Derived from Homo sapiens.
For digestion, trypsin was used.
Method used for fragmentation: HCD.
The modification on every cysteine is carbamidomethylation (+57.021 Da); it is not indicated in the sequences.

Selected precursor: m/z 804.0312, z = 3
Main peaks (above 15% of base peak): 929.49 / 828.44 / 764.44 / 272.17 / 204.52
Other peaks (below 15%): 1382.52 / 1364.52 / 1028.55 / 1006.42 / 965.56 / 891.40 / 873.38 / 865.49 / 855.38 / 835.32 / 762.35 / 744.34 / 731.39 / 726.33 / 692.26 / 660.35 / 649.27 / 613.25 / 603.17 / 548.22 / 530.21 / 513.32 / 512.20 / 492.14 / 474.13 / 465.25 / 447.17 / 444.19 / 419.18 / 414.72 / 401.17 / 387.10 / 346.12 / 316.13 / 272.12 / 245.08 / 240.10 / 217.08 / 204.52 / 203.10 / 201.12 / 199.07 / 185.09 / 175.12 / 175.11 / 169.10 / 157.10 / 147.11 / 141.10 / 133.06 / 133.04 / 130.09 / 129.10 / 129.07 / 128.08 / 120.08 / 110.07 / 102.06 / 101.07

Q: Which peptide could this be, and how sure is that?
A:
- TTSEETLEDCSEVTPAM(ox)QIPR (prob. 0.99)

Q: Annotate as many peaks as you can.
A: {"175.12": "y1", "272.17": "y2", "513.32": "y4", "660.35": "y5", "731.39": "y6", "828.44": "y7", "414.72": "y7(2+)", "929.49": "y8", "465.25": "y8(2+)", "1028.55": "y9", "203.10": "b2", "419.18": "b4", "548.22": "b5", "649.27": "b6", "762.35": "b7", "891.40": "b8", "1006.42": "b9", "1382.52": "b12", "764.44": "y7-CH4SO", "865.49": "y8-CH4SO", "185.09": "b2-H2O", "272.12": "b3-H2O", "401.17": "b4-H2O", "530.21": "b5-H2O", "744.34": "b7-H2O", "873.38": "b8-H2O", "1364.52": "b12-H2O", "175.11": "a2", "141.10": "internal PA-CO", "169.10": "internal PA", "199.07": "internal SE-H2O", "201.12": "internal VT", "217.08": "internal SE", "245.08": "internal ED", "316.13": "internal PAM(ox)", "346.12": "internal SEE", "444.19": "internal PAM(ox)Q", "447.17": "internal TSEE", "492.14": "internal EDCS", "101.07": "Imm-Q", "102.06": "Imm-E", "133.04": "Imm-C(cam)"}

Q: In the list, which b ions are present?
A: b2, b4, b5, b6, b7, b8, b9 and b12.

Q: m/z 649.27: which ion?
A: What appears at m/z 649.27 is b6, namely the first 6 residues (TTSEET), charge 1+.